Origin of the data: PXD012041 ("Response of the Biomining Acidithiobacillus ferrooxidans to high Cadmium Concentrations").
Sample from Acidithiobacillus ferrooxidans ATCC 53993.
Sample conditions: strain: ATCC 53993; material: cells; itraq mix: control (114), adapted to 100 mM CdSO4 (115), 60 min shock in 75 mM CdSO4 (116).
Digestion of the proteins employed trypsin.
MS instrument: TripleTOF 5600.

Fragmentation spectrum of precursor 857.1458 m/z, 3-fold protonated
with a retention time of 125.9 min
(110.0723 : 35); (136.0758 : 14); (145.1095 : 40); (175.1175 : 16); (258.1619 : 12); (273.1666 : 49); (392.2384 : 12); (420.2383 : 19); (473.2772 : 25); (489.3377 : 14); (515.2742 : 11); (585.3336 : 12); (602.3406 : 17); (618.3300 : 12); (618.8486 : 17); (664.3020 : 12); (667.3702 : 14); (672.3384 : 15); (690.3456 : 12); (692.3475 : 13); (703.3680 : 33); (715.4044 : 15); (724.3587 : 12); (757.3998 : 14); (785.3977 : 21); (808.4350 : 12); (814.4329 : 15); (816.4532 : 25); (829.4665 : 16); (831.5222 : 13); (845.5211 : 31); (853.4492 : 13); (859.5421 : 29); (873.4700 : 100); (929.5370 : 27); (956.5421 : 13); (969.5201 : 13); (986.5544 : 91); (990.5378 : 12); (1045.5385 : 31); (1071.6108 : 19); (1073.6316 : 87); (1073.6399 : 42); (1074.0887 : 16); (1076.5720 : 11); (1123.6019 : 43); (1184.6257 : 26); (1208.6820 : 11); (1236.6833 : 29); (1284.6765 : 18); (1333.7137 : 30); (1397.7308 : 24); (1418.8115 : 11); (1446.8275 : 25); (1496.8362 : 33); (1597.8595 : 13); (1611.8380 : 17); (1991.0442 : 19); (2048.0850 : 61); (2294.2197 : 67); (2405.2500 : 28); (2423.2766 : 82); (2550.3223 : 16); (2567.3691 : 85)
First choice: (itraq4)-LLSEK(itraq4)VDYPLHLGITEAGGLR (confidence 99%)
Bonds covered: 11 of 20
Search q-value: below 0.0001
Source protein: 4-hydroxy-3-methylbut-2-en-1-yl diphosphate synthase (flavodoxin) (ispG, B5EJF3)
Protein positions: 194-214
Measured neutral mass: 2568.416 Da
Ions assigned: [(110.0723, "Imm-H"), (136.0758, "Imm-Y"), (145.1095, "intact tag"), (175.1175, "y1"), (473.2772, "y5"), (618.8486, "b8^2"), (667.3702, "y13^2"), (703.3680, "y7"), (715.4044, "b10-NH3^2"), (816.4532, "y8"), (859.5421, "b5"), (873.4700, "y9"), (969.5201, "y10-NH3"), (986.5544, "y10"), (1073.6399, "b7"), (1123.6019, "y11"), (1236.6833, "b8"), (1446.8275, "b10"), (1496.8362, "y14"), (1611.8380, "y15"), (2294.2197, "y20-H2O")]